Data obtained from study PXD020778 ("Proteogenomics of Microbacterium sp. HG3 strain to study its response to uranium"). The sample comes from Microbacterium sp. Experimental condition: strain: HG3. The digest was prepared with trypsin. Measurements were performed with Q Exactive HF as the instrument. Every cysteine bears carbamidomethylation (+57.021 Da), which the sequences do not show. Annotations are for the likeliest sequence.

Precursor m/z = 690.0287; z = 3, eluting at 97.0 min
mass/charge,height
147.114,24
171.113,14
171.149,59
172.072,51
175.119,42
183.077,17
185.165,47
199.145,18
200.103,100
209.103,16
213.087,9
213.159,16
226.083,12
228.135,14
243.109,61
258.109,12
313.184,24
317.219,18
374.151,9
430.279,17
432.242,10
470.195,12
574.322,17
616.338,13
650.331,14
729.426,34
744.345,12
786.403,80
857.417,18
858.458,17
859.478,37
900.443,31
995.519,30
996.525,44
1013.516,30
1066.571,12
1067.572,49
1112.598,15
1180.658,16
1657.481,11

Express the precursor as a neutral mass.
The m/z less the proton mass (1.00728), all multiplied by 3, is 2067.064 Da.

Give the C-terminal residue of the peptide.
K = lysine.

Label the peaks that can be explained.
y1 at 147.11 | y3 at 317.22 | y4 at 432.24 | y6 at 574.32 | y8 at 786.40 | y9 at 900.44 | y10 at 1013.52 | y11 at 1112.60 | b2 at 172.07 | b3 at 243.11 | b4 at 374.15 | b8 at 744.35 | b9 at 857.42 | y10-H2O at 995.52 | b3-NH3 at 226.08 | internal GEA at 258.11

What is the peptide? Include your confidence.
NGAMLGEAIVVLNPDAADGLK
Estimated confidence: 99%
Other possibilities: none close